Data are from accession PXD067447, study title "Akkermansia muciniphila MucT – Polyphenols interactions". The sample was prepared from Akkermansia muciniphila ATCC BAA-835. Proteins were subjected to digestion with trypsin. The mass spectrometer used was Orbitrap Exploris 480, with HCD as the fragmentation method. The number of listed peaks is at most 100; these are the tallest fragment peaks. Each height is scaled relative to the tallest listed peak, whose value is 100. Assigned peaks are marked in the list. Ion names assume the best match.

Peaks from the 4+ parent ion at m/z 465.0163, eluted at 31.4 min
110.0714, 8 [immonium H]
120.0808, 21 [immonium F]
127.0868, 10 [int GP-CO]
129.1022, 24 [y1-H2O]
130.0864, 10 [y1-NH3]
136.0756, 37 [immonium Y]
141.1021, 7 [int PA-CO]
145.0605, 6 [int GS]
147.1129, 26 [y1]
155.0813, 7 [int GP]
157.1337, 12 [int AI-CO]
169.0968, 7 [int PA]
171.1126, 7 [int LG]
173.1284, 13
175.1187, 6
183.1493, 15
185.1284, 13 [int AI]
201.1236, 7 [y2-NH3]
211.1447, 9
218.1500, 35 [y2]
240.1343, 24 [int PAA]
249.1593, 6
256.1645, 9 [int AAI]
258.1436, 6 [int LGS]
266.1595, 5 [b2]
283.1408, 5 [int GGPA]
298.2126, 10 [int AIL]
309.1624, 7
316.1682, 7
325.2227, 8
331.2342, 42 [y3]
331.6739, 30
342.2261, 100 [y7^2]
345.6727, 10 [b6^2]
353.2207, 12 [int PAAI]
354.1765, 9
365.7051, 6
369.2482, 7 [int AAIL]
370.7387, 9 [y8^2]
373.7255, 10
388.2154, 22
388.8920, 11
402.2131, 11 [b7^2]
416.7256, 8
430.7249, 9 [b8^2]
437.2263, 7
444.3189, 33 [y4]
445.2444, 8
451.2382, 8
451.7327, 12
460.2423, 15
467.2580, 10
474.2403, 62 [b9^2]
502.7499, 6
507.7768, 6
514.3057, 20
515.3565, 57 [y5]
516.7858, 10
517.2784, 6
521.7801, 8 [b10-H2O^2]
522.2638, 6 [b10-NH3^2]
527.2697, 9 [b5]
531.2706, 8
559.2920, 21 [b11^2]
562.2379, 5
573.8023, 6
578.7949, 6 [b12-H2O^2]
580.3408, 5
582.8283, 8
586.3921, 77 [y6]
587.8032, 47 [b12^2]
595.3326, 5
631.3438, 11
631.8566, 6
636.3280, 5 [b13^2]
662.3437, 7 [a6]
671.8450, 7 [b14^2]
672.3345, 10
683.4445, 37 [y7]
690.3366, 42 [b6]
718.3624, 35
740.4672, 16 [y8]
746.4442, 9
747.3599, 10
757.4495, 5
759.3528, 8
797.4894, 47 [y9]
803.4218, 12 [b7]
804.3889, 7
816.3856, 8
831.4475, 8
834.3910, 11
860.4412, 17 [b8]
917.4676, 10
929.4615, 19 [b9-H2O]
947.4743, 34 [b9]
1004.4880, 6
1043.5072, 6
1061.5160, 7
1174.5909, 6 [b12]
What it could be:
- KHGGFYLGSIGGPAAILAK: 0.99
Elemental formula: C87H137N23O22 | Calculated monoisotopic mass: 1856.0309 Da | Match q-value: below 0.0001